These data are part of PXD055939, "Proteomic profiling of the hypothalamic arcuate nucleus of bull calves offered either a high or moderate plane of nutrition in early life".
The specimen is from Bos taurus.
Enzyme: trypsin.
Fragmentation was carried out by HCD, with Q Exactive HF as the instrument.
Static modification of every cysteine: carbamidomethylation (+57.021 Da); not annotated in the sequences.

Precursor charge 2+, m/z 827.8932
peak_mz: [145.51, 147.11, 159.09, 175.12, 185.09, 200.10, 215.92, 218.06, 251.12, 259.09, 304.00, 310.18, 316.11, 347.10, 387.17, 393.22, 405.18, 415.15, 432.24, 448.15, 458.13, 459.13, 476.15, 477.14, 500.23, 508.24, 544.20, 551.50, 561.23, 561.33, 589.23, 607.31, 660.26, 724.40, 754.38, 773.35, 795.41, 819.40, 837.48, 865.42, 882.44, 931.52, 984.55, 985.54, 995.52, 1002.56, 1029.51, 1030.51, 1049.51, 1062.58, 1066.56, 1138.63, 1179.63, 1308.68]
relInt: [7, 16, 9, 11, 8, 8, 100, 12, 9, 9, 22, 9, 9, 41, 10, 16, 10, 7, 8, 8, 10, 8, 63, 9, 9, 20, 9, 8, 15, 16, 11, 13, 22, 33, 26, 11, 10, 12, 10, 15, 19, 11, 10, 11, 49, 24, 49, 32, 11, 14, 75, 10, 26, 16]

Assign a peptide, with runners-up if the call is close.
CGEEIALQFVDM[Oxidation]VK - firm, 99%

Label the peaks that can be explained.
147.11	y1
218.06	b2
259.09	internal EE
316.11	internal GEE
347.10	b3
393.22	y3
448.15	a4
458.13	b4-H2O
476.15	b4
508.24	y4
561.23	a5
589.23	b5
607.31	y5
660.26	b6
754.38	y6
773.35	b7
819.40	precursor-NH3++
865.42	y7-NH3
882.44	y7
995.52	y8
1002.56	y9-CH4SO
1066.56	y9
1179.63	y10
1308.68	y11

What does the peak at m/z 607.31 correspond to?
At m/z 607.31 the ion is y5, which denotes the last 5 residues (VDMVK), charge 1+.

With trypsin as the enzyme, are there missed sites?
No, none.

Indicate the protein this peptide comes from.
D-3-phosphoglycerate dehydrogenase (PHGDH, Q5EAD2), residues 295 to 308.